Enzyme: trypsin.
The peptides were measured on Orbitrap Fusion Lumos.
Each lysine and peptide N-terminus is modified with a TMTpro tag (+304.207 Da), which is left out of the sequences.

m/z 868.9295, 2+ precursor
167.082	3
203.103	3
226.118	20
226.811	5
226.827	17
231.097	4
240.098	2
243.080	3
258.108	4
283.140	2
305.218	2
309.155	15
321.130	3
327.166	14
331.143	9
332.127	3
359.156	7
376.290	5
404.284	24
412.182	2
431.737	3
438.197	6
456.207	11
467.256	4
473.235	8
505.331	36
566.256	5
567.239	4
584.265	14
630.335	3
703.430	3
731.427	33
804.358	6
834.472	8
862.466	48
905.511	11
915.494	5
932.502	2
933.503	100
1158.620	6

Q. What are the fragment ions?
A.
| m/z | ion |
|---|---|
| 804.358 | y7 |
| 404.284 | b1 |
| 505.331 | b2 |
| 731.427 | b4 |
| 862.466 | b5 |
| 933.503 | b6 |
| 1158.620 | b8 |
| 331.143 | y3-18 |
| 332.127 | y3-17 |
| 915.494 | b6-18 |
| 376.290 | a1 |
| 703.430 | a4 |
| 834.472 | a5 |
| 905.511 | a6 |
| 203.103 | internal TE-28 |
| 226.118 | internal PQ |
| 231.097 | internal TE |
| 240.098 | internal EQ-18 |
| 258.108 | internal EQ |
| 309.155 | internal PQT-18 |
| 327.166 | internal PQT |
| 359.156 | internal QTE |
| 456.207 | internal PQTE |
| 584.265 | internal PQTEQ |

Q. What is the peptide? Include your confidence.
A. VTPEMAPQTEQMA (high)

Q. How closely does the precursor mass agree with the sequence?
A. Theory gives m/z 868.9296; the error is then -0.1 ppm.

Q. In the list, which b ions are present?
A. b1, b2, b4, b5, b6 and b8.